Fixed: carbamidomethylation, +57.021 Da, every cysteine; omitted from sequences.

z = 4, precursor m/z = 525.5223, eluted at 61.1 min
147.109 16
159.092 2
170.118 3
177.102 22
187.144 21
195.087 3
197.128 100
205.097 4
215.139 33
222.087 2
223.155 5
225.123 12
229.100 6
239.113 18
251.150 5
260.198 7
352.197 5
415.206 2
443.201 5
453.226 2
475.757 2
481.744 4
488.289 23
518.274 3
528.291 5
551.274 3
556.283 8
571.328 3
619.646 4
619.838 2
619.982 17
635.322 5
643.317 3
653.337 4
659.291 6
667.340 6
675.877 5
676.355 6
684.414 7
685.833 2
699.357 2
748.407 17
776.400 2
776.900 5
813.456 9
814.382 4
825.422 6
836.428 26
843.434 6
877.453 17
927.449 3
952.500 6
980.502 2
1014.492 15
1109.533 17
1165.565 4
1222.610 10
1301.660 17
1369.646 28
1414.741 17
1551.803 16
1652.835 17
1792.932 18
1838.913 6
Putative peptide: EIGFTHISLSHELM(ox)PMIK - 98%
Formula: C94H151N23O27S2 | Matched intensity: 42% | Organism: Sordaria macrospora | Residues the ladder does not order: E1-I2, G3-F4, S8-L9, P15-M16, I17-K18
Identified fragments:
m/z 215.139: a2
m/z 225.123: b2-H2O
m/z 260.198: y2
m/z 352.197: internal THI
m/z 443.201: internal GFTH
m/z 488.289: y4
m/z 551.274: y9++
m/z 571.328: y5-CH4SO
m/z 619.646: y16+++
m/z 635.322: y5
m/z 667.340: b12-H2O++
m/z 684.414: y6-CH4SO
m/z 699.357: y12-NH3++
m/z 748.407: y6
m/z 776.400: y13++
m/z 813.456: y7-CH4SO
m/z 877.453: y7
m/z 980.502: b9-H2O
m/z 1014.492: y8
m/z 1222.610: b11
m/z 1301.660: y11
m/z 1414.741: y12
m/z 1551.803: y13
m/z 1652.835: y14
m/z 1792.932: y16-CH4SO
m/z 1838.913: y16-H2O

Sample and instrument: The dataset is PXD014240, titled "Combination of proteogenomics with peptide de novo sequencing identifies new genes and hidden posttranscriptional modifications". The sample was taken from Sordaria macrospora. The protease here was trypsin.